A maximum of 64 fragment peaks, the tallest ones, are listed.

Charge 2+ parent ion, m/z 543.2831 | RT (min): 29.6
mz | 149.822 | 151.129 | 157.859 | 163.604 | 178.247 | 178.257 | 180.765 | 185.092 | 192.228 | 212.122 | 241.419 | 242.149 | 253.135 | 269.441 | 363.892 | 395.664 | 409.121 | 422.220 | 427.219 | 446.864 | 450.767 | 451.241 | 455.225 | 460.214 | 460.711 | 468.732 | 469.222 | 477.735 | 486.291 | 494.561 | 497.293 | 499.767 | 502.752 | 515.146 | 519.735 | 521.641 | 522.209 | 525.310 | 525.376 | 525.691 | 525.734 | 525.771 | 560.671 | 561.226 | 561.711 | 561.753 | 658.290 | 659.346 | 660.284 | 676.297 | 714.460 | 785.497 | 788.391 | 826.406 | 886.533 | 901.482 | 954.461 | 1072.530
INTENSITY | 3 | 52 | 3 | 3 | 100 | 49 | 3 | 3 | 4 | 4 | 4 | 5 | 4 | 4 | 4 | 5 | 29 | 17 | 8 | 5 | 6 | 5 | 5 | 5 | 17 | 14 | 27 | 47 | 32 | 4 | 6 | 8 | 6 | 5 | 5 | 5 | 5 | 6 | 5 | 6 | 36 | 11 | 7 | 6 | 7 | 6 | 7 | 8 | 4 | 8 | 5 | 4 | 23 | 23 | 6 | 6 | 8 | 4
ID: SPIERNEQL (very strong)
Formula: C45H76N14O17
Monoisotopic mass: 1084.5513 Da
Precursor mass error: +0.3 ppm
Share of listed intensity explained: 26%
Cleavages seen: 6 of 8
Protein: Zinc finger protein 226 (ZNF226, Q9NYT6)
Neutral mass: 1084.552 Da
Interpreted peaks:
mz,ion
659.346,y5
788.391,y6
901.482,y7
451.241,y7^2
499.767,y8^2
185.092,b2
427.219,b4
826.406,b7
954.461,b8
477.735,b8^2
242.149,y2-H2O
468.732,b8-H2O^2
469.222,b8-NH3^2

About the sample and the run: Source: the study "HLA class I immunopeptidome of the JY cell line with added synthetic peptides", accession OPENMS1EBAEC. The sample was sourced from Homo sapiens. Recorded for this sample: strain: JY cell line. Undigested sample; no protease applied. Peptide fragmentation: CID.